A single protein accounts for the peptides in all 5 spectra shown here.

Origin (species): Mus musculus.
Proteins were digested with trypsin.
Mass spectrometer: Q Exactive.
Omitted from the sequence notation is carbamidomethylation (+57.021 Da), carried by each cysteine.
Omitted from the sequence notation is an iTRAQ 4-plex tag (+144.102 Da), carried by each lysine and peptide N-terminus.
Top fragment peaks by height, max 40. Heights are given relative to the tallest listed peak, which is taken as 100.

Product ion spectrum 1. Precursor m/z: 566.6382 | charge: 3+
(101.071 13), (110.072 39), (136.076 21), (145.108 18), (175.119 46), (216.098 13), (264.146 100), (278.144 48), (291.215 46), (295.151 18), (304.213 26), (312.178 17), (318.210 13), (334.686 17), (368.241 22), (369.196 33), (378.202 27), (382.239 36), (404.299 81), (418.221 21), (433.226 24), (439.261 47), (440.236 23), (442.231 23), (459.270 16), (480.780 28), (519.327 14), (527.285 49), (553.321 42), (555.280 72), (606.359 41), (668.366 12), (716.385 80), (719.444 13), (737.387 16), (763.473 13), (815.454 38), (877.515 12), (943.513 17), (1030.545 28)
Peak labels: 175.12 y1 +R, 312.18 y2 +H, 440.24 y3 +Q, 553.32 y4 +L, 716.39 y5 +Y, 815.45 y6 +V, 943.51 y7 +Q, 1030.55 y8 +S, 418.22 b2 +SW, 555.28 b3 +H, 278.14 b3^2+, 668.37 b4 +L, 334.69 b4^2+, 378.20 b5^2+ +S, 442.23 b6^2+ +Q, 295.15 y2-NH3, 737.39 b5-H2O, 369.20 b5-H2O^2+, 433.23 b6-H2O^2+, 527.29 a3, 216.10 internal-SQ, 101.07 Imm-Q, 110.07 Imm-H, 136.08 Imm-Y, 145.11 tag ion
Best hit: SWHLSQVYLQHR (almost certain, 99%)

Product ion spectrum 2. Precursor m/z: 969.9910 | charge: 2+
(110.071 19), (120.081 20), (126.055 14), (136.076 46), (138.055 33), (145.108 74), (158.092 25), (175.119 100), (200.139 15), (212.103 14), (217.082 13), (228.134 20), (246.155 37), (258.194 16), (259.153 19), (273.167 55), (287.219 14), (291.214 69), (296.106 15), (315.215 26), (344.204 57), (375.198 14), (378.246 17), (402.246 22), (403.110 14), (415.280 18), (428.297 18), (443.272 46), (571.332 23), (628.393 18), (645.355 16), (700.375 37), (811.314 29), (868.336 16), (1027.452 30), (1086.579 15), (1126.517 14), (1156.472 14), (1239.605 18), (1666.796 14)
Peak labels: 175.12 y1 +R, 246.16 y2 +A, 375.20 y3 +E, 1027.45 y8, 1126.52 y9 +V, 1239.61 y10 +L, 1666.80 y14, 273.17 b1 +Q, 344.20 b2 +A, 443.27 b3 +V, 571.33 b4 +Q, 700.38 b5 +E, 158.09 y1-NH3, 415.28 a3, 200.14 internal-VQ-CO, 228.13 internal-VQ, 136.08 Imm-Y, 145.11 tag ion
Best hit: QAVQELVSLCYEEAR (almost certain, 99%)

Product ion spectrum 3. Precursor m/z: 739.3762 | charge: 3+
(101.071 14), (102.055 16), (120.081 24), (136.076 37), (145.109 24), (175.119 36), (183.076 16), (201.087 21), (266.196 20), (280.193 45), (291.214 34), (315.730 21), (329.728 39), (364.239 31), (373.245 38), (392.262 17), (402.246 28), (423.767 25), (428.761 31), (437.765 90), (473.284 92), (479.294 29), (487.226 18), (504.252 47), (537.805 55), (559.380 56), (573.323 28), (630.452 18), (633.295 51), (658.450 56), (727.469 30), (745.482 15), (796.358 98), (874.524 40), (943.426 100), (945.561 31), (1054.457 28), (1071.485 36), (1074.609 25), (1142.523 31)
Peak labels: 175.12 y1 +R, 504.25 y4 +QNS, 633.30 y5 +E, 796.36 y6 +Y, 943.43 y7 +F, 1071.49 y8 +Q, 1142.52 y9 +A, 559.38 b3 +KAA, 280.19 b3^2+, 658.45 b4 +V, 329.73 b4^2+, 745.48 b5 +S, 373.25 b5^2+, 874.52 b6 +E, 437.77 b6^2+, 945.56 b7 +A, 473.28 b7^2+, 1074.61 b8 +E, 537.81 b8^2+, 573.32 b9^2+ +A, 487.23 y4-NH3, 1054.46 y8-NH3, 727.47 b5-H2O, 364.24 b5-H2O^2+, 428.76 b6-H2O^2+, 630.45 a4, 183.08 internal-EA-H2O, 201.09 internal-EA, 101.07 Imm-Q, 102.06 Imm-E, 120.08 Imm-F, 136.08 Imm-Y, 145.11 tag ion
Best hit: KAAVSEAEAQFYEQNSR (almost certain, 99%)

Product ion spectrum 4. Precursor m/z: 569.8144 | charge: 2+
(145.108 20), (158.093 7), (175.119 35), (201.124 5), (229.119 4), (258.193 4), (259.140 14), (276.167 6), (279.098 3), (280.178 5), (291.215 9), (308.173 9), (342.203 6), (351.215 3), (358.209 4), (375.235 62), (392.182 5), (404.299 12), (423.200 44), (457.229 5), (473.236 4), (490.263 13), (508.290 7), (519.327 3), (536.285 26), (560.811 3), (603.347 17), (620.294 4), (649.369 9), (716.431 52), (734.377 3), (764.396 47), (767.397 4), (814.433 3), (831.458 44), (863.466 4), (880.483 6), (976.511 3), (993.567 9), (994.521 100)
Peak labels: 175.12 y1 +R, 276.17 y2 +T, 375.24 y3 +V, 490.26 y4 +D, 603.35 y5 +L, 716.43 y6 +L, 831.46 y7 +D, 308.17 b1 +Y, 423.20 b2 +D, 536.29 b3 +L, 649.37 b4 +L, 764.40 b5 +D, 863.47 b6 +V, 158.09 y1-NH3, 259.14 y2-NH3, 358.21 y3-NH3, 473.24 y4-NH3, 814.43 y7-NH3, 280.18 a1, 508.29 a3, 560.81 p-H2O^2+, 201.12 internal-VT, 229.12 internal-DL, 342.20 internal-DLL, 457.23 internal-DLLD, 145.11 tag ion
Best hit: YDLLDVTR (almost certain, 99%)

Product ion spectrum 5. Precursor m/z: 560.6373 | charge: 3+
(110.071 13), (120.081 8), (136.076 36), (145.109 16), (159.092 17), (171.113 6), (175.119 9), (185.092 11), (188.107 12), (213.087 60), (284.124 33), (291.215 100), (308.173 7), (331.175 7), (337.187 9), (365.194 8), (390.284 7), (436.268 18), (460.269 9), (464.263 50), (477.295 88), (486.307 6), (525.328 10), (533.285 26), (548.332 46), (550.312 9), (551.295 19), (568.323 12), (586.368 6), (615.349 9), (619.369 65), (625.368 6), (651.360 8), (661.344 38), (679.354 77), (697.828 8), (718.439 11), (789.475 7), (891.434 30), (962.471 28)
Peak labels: 291.22 y1 +K, 477.30 y2 +W, 548.33 y3 +A, 619.37 y4 +A, 718.44 y5 +V, 789.48 y6 +A, 308.17 b1 +Y, 365.19 b2 +G, 464.26 b3 +V, 551.30 b4 +S, 679.35 b5 +Q, 891.43 b7 +PD, 962.47 b8 +A, 460.27 y2-NH3, 533.29 b4-H2O, 661.34 b5-H2O, 436.27 a3, 651.36 a5, 171.11 internal-AV, 185.09 internal-PD-CO, 213.09 internal-PD, 284.12 internal-PDA, 136.08 Imm-Y, 159.09 Imm-W, 145.11 tag ion
Best hit: YGVSQPDAVAAWK (almost certain, 99%)

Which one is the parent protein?
Alpha-N-acetylglucosaminidase (Naglu, O88325).

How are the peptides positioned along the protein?
SWHLSQVYLQHR (215-226), YGVSQPDAVAAWK (481-493), YDLLDVTR (556-563), QAVQELVSLCYEEAR (564-578), KAAVSEAEAQFYEQNSR (625-641).

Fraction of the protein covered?
65 of 739 amino acid residues (9%).